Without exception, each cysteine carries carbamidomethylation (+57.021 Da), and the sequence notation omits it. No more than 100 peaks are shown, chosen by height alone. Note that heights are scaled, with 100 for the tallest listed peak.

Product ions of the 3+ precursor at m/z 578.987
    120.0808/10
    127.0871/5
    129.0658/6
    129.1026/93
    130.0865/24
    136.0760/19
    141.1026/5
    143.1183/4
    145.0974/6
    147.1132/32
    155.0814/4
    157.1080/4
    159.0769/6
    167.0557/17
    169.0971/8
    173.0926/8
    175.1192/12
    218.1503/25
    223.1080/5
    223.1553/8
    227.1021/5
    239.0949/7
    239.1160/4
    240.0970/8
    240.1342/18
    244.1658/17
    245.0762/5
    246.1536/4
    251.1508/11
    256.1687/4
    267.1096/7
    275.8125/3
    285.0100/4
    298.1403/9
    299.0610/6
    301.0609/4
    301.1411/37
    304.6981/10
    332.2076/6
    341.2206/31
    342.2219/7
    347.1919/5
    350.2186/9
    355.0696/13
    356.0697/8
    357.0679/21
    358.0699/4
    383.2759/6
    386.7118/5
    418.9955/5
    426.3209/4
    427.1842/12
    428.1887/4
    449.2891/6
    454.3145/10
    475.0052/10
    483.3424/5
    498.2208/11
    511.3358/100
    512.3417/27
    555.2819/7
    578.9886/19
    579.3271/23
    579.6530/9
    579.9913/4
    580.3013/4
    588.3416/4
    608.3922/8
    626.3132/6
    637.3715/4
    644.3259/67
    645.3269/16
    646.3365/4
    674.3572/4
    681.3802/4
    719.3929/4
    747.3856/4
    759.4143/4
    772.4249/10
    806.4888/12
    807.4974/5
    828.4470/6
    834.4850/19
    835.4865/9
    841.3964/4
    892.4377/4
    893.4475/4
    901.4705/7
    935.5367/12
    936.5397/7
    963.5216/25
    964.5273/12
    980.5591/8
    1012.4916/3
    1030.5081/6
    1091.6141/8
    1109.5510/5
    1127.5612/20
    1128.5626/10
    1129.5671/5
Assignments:
b5 511.3358
y1-H2O 129.1026
y6 644.3259
y1 147.1132
b5 iso1 512.3417
y2 218.1503
b9 963.5216
y1-NH3 130.0865
precursor+++ iso1 579.3271
y10 1127.5612
precursor+++ 578.9886
b8 834.4850
y6 iso1 645.3269
a8 806.4888
a9 935.5367
internal-PAEE 427.1842
b9 iso1 964.5273
internal-PAEEA 498.2208
y10 iso1 1128.5626
b4 454.3145
b6++ 304.6981
y7 772.4249
b8 iso1 835.4865
internal-PAE 298.1403
internal-PA 169.0971
b10 1091.6141
b6 608.3922
y10-H2O++ 555.2819
a9 iso1 936.5397
y8 901.4705
b3 383.2759
y6-H2O 626.3132
internal-AG 129.0658
y9 1030.5081
y3 347.1919
y10 iso2 1129.5671
y7++ 386.7118
a8 iso1 807.4974
b2-NH3++ 127.0871
internal-PA-CO 141.1026
a5 483.3424
y10-H2O 1109.5510
internal-PE 227.1021
internal-PAEE iso1 428.1887
internal-GP 155.0814
a4 426.3209
b5++ 256.1687
b14++ 759.4143
y9-H2O 1012.4916
Top hit: RLIAGPPEEKPAEEAK 0.99
Modifications: none; Formula: C76H127N21O25; Calculated monoisotopic mass: 1733.9312 Da; Bond coverage: 11 of 15; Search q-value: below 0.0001; Source protein: Myosin light chain alkali (A0A9E7YV02); Location: 147-162; Neutral mass: 1733.939 Da; Stretches of unproven order: R1-I3, P11-E13

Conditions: Six edible insect species were profiled by nanoflow LC-MS/MS to build homology-based protein databases and detect allergens. The design compares species rather than treatments. Proteins were proteolysed with trypsin. Instrument | Q Exactive HF.